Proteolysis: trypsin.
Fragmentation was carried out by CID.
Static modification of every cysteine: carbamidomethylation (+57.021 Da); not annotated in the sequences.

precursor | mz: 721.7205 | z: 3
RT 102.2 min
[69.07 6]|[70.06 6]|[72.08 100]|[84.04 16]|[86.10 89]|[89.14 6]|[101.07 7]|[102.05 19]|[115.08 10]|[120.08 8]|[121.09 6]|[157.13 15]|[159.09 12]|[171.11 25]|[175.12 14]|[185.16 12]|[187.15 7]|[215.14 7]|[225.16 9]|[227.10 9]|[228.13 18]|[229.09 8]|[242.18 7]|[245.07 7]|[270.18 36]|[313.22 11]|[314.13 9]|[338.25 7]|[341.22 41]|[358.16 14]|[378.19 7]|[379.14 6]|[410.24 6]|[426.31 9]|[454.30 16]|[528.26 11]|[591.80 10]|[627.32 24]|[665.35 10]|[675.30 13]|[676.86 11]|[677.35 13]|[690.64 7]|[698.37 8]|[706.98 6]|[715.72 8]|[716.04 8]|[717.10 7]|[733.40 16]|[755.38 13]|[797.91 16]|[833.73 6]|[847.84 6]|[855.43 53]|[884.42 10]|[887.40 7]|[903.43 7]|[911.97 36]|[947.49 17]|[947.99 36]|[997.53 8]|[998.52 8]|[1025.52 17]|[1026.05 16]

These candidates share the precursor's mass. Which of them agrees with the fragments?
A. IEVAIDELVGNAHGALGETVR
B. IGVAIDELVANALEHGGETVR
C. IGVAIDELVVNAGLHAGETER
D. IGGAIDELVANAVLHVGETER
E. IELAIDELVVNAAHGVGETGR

Option: B; peptide: IGVAIDELVANALEHGGETVR. Matching b and y ions: 2 for A, 18 for B, 14 for C, 4 for D and 2 for E.

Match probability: 99%
Matched peaks:
immonium V 72.08
immonium L/I 86.10
y16²⁺ 855.43
b4 341.22
y17²⁺ 911.97
b3 270.18
y18²⁺ iso1 947.99
b2 171.11
y12²⁺ 627.32
immonium E 102.05
int(GVA) 228.13
y18²⁺ 947.49
y20²⁺ 1025.52
y14²⁺ 733.40
y15²⁺ 797.91
immonium E-H2O 84.04
b5 454.30
y1 175.12
int(IDE) 358.16
y13²⁺ iso1 677.35
y7 755.38
y13²⁺ 676.86
a4 313.22
y11²⁺ 591.80
y8 884.42
a5 426.31
b7 698.37
parent-NH3³⁺ 716.04
parent-H2O³⁺ 715.72
a3 242.18
y7²⁺ 378.19